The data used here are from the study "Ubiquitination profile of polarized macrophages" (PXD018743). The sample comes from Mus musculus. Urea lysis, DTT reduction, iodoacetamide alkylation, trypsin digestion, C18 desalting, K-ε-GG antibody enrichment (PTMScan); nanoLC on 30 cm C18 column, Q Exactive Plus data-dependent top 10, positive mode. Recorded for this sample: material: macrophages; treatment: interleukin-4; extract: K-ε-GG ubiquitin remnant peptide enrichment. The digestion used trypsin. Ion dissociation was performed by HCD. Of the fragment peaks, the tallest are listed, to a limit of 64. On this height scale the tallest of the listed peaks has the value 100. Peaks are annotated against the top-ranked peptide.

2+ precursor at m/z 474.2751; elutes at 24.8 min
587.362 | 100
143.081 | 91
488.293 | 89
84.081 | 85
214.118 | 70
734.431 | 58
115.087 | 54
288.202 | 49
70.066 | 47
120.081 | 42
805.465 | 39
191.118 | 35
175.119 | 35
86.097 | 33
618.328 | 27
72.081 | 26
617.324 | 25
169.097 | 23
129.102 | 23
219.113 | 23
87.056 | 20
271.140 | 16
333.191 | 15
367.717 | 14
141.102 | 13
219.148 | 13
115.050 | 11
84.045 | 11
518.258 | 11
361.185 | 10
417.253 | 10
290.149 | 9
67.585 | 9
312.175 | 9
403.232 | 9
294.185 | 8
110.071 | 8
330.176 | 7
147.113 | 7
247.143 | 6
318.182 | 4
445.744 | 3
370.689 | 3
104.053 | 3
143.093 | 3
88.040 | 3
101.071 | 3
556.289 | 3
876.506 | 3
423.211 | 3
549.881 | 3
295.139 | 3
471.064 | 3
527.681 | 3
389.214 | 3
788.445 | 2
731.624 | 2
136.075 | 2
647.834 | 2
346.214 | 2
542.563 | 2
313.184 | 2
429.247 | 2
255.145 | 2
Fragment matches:
* 175.119 = y1
* 417.253 = y2
* 488.293 = y3
* 587.362 = y4
* 294.185 = y4^2+
* 734.431 = y5
* 367.717 = y5^2+
* 805.465 = y6
* 403.232 = y6^2+
* 876.506 = y7
* 143.081 = b2
* 214.118 = b3
* 361.185 = b4
* 788.445 = y6-NH3
* 115.087 = a2
* 333.191 = a4
* 191.118 = int AF-CO
* 219.113 = int AF
* 219.148 = int FV-CO
* 247.143 = int FV
* 290.149 = int AAF
* 318.182 = int AFV
* 72.081 = immonium V
* 120.081 = immonium F
Possible peptides:
#1 AAAFVAK(gg)R [confident]
Share of listed intensity explained: 61% | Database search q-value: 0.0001 | Protein: ATP-dependent RNA helicase DHX58 (Dhx58, Q99J87) | Neutral mass: 946.536 Da | Stretches of unproven order: none